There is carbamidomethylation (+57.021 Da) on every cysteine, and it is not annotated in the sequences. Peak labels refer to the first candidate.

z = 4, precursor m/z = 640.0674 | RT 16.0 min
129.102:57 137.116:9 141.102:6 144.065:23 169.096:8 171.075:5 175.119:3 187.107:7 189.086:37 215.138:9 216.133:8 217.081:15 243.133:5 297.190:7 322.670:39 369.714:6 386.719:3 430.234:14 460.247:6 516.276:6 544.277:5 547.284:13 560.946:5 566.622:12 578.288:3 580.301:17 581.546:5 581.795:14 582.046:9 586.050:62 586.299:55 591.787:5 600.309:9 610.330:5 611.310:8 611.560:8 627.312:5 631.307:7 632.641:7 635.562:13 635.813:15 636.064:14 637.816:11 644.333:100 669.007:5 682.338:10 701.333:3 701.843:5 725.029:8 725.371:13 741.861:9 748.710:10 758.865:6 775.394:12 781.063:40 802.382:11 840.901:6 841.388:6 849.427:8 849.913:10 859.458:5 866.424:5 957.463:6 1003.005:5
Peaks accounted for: 175.12 [y1] | 460.25 [y4] | 547.28 [y5] | 644.33 [y6] | 322.67 [y6(2+)] | 386.72 [y7(2+)] | 859.46 [y8] | 430.23 [y8(2+)] | 580.30 [y11(2+)] | 637.82 [y12(2+)] | 701.84 [y13(2+)] | 758.87 [y14(2+)] | 802.38 [y15(2+)] | 866.42 [y16(2+)] | 682.34 [y19(3+)] | 725.03 [y20(3+)] | 748.71 [y21(3+)] | 781.06 [y22(3+)] | 586.05 [y22(4+)] | 611.31 [y23(4+)] | 217.08 [b2] | 627.31 [b6] | 578.29 [b11(2+)] | 849.91 [b16(2+)] | 957.46 [b18(2+)] | 840.90 [b16-H2O(2+)] | 841.39 [b16-NH3(2+)] | 189.09 [a2] | 635.56 [precursor-H2O(4+)] | 635.81 [precursor-NH3(4+)] | 141.10 [internal-PA-CO] | 169.10 [internal-PA] | 216.13 [internal-KS] | 297.19 [internal-PAK] | 610.33 [internal-PAKNAQ] | 586.30 [y22(4+) M+1] | 611.56 [y23(4+) M+1] | 636.06 [precursor-NH3(4+) M+1]
Assignment: DTPAKNAQKSNQN[+0.9840]GKDSKPSSTPR - 98%
Modified residues: deamidation on N13
Formula: C103H173N35O41
Theoretical neutral mass: 2556.2528 Da
Share of listed intensity explained: 70%
Observed mass: 2556.240 Da
Residues the ladder does not order: A7-Q8, G14-D16, S21-P23

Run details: In terms of species, the sample is from Homo sapiens. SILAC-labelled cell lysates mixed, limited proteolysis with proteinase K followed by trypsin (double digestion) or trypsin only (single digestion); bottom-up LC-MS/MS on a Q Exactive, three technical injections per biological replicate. The sample: material: cell lysate; method: SILAC, Q Exactive; silac pair: MCF-10A vs MCF-7. Proteolytic enzyme: trypsin. Precursor fragmentation: HCD.